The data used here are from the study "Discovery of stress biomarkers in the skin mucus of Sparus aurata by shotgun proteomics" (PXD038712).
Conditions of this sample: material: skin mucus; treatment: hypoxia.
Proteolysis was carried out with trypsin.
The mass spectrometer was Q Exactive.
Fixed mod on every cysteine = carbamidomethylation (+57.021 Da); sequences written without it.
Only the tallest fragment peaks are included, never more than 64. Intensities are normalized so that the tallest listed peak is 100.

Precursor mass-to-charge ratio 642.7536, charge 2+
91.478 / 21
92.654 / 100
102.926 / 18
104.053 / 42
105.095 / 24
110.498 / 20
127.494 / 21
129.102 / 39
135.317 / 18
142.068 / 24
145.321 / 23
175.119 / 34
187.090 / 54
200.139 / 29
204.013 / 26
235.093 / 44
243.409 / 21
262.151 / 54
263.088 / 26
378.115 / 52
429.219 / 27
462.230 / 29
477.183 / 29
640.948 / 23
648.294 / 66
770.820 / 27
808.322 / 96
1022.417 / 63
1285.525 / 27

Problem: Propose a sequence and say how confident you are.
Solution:
1. MMDVCGEAESR (confidence 0.99)

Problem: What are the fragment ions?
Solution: 808.322 y7; 648.294 y6; 1022.417 y9; 262.151 y2; 378.115 b3; 235.093 a2; 104.053 imm(M); 175.119 y1; 477.183 b4; 462.230 y4; 263.088 b2

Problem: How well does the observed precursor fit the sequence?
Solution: The m/z should be 642.7545 in theory, so the error is -1.4 ppm.

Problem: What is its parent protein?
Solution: Rho GTPase-activating protein 17 (arhgap17b, A0A671YHQ2), residues 94 to 104.